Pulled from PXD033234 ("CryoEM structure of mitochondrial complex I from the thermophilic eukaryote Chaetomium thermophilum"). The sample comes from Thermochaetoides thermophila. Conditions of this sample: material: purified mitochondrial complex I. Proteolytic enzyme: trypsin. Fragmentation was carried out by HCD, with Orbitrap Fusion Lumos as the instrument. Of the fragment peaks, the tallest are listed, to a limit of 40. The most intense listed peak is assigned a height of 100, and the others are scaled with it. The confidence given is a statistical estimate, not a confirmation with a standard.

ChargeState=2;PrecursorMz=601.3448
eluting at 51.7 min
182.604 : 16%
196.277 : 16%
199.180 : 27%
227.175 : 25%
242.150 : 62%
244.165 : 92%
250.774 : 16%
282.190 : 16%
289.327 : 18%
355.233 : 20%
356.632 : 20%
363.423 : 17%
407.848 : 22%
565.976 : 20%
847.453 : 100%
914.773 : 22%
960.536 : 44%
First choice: GALIDFILDPK (90%)
Modifications: none | Elemental formula: C57H92N12O16 | Calculated mass: 1200.6754 Da | Error: -0.3 ppm | Protein's organism: Chaetomium thermophilum
Peak assignments: y7 (847.453), y2 (244.165), b3 (242.150), y8 (960.536), LI-CO internal (199.180), LI internal (227.175), b4 (355.233)